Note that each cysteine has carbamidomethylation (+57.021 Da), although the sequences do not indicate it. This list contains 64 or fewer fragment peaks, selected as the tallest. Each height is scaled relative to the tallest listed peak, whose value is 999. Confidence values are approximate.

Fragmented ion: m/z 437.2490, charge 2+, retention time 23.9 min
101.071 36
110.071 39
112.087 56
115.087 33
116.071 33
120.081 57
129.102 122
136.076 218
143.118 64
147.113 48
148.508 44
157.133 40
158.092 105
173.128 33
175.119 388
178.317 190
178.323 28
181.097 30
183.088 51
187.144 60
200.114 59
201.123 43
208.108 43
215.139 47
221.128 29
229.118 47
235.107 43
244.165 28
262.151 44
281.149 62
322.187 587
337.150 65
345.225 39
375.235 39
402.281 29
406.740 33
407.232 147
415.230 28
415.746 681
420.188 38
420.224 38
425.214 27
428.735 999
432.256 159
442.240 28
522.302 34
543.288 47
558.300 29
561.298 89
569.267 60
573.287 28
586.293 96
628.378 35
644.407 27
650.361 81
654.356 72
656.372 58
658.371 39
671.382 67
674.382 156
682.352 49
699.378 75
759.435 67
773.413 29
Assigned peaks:
mz,ion
112.087,immonium R-NH3
158.092,y_1-NH3
175.119,y_1
200.114,b_1
281.149,y_5++
345.225,y_3
415.230,y_4-NH3
425.214,b_3-NH3
428.735,p-NH3++
432.256,y_4
442.240,b_3
543.288,y_5-H2O
558.300,a_5
561.298,y_5
569.267,b_5-NH3
586.293,b_5
656.372,y_6-H2O
671.382,a_6
674.382,y_6
682.352,b_6-NH3
699.378,b_6
Plausible peptides:
1) (carb)-RLESGLR | probable
Chemical formula: C35H64N14O12
Calculated mass: 872.4828 Da
Precursor mass error: +0.7 ppm
Backbone bonds with an ion: 6 of 6
Observed mass: 872.483 Da

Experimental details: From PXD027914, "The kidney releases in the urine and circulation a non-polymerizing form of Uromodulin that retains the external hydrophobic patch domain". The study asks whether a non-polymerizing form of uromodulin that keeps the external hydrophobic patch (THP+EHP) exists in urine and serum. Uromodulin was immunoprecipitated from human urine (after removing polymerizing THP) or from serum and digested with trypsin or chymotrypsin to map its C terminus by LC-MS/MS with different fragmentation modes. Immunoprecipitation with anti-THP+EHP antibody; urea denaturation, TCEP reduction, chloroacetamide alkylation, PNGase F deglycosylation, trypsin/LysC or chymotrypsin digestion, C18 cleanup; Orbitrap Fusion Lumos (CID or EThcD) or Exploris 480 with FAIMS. The sample: organism: Homo sapiens; method: Orbitrap Fusion Lumos, trypsin digest, EThcD. Digest: trypsin. The experiment used HCD for fragmentation.